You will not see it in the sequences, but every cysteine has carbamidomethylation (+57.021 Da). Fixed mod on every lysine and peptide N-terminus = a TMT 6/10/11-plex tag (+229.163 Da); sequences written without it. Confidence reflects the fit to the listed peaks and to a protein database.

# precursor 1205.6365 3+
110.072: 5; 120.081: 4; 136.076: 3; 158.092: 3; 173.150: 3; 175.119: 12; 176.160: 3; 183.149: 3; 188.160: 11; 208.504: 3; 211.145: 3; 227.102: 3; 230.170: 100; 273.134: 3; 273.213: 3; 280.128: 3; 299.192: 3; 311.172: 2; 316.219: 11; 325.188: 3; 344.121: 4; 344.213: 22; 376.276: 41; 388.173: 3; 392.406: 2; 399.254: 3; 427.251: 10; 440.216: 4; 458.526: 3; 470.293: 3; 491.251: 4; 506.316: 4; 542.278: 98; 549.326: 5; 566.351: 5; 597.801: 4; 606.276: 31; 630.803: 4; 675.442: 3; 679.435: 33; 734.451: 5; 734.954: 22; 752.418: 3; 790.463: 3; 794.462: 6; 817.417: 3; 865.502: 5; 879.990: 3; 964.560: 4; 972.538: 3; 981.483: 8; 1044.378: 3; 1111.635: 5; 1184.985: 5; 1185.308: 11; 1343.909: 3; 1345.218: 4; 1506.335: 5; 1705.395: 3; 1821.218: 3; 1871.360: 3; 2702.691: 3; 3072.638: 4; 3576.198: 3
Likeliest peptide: NM(+15.99)DPLNDNVTSLLNASSDKFVADLW(+3.99)K (tentative, 40%); other (tentative, 60%)
Precursor neutral mass: 3613.888 Da
Labelled peaks:
y1 376.276
y2 566.351
y3 679.435
y4 794.462
y5 865.502
y6 964.560
y7 1111.635
y8^2 734.954
b1 344.213
b2 491.251
b3 606.276
y2-NH3 549.326
b2-CH4SO 427.251
b3-CH4SO 542.278
b5-CH4SO 752.418
b7-CH4SO 981.483
a1 316.219
PLN internal 325.188
NDN internal 344.121
DPLN internal 440.216
KFVA internal 675.442
imm F 120.081
whole tag 230.170

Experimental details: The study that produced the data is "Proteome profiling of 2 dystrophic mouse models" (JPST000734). Origin (species): Mus musculus. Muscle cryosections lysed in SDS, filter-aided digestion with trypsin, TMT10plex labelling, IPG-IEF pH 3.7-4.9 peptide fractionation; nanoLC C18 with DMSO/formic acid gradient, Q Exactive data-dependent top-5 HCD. The sample: strain: C57BL/6 background; material: tibialis anterior muscle; health: mixed: healthy and Duchenne muscular dystrophy models; multiplexed genotypes: wild type, mdx, mdx52 (3 mice each); fraction: IEF fraction 24. The peptides result from digestion with trypsin. Spectra were acquired by HCD fragmentation; the instrument was Q Exactive.